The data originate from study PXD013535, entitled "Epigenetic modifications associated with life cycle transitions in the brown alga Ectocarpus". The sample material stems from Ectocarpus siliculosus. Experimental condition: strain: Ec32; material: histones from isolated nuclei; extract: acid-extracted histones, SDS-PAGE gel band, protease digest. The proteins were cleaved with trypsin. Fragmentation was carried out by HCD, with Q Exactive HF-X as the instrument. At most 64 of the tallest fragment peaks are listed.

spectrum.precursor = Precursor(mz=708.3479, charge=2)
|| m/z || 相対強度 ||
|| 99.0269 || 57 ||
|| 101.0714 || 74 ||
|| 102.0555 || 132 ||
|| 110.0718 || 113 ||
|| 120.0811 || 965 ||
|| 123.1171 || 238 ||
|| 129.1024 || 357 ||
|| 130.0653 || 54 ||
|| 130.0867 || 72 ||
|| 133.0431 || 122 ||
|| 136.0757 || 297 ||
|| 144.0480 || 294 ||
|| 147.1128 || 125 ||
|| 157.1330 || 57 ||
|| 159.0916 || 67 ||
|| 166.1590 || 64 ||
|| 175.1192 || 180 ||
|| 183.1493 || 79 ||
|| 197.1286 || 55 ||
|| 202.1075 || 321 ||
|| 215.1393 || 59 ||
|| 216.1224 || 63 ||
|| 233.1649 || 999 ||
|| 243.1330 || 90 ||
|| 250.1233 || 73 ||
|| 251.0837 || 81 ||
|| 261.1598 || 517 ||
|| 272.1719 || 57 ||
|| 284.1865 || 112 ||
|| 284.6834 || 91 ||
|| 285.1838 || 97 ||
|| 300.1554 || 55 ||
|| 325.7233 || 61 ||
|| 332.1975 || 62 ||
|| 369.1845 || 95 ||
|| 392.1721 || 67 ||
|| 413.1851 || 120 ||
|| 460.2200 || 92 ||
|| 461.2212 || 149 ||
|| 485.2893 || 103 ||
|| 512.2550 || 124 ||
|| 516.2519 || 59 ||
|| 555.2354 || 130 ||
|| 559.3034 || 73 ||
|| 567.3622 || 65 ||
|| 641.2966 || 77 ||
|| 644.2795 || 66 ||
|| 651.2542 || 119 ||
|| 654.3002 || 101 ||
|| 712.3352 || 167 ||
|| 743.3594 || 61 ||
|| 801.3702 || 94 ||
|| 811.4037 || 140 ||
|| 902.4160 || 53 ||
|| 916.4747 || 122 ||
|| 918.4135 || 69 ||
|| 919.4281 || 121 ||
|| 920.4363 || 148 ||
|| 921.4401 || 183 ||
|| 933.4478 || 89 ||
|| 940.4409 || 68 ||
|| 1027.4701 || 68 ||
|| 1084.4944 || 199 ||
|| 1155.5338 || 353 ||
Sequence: FLAGSEVAEVYCK (confidence 0.99)
Molecular formula: C64H98N14O20S; Precursor error: +0.7 ppm; Share of listed intensity explained: 52%; Cleavages seen: 11 of 12; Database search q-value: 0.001; Protein match: Inositol 2-dehydrogenase (Esi_0022_0162, D8LIK6); Precursor neutral mass: 1414.681 Da; Residues whose order the peaks leave open: F1-L2
Ion assignments:
* 102.0555 = Imm-E
* 120.0811 = Imm-F
* 129.1024 = y1-H2O
* 130.0867 = y1-NH3
* 136.0757 = Imm-Y
* 147.1128 = y1
* 233.1649 = a2
* 250.1233 = y2
* 261.1598 = b2
* 300.1554 = int(EVA)
* 332.1975 = b3
* 413.1851 = y3
* 512.2550 = y4
* 641.2966 = y5
* 712.3352 = y6
* 811.4037 = y7
* 940.4409 = y8
* 1027.4701 = y9
* 1084.4944 = y10
* 1155.5338 = y11